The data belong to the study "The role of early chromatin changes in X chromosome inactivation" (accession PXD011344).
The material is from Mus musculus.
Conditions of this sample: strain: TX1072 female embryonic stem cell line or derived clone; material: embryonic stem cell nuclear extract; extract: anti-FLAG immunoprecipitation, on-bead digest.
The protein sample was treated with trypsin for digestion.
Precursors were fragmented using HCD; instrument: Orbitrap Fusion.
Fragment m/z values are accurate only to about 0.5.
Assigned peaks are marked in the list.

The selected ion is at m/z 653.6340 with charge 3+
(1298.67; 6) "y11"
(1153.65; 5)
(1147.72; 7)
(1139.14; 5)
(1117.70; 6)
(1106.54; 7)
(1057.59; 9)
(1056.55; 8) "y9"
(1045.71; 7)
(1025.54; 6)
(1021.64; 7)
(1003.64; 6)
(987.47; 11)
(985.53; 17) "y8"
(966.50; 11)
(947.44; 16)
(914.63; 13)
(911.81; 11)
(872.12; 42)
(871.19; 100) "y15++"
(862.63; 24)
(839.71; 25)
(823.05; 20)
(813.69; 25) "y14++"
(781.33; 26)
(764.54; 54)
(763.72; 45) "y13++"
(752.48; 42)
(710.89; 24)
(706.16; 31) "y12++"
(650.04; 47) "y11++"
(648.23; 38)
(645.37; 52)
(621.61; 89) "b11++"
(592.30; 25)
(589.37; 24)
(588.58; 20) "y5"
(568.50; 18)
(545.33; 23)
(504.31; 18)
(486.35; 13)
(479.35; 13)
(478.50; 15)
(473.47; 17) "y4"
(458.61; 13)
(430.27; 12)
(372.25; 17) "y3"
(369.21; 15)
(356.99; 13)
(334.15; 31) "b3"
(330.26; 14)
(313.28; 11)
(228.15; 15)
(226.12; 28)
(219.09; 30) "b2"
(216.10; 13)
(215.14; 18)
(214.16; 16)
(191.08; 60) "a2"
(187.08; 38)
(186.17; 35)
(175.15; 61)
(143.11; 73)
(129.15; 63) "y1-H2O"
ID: SMDVDLNQAHMEDTPKK, very strong
Calculated mass: 1957.8874 Da | Bonds covered: 11 of 16 | Protein: Maternal embryonic leucine zipper kinase (Melk, Q61846)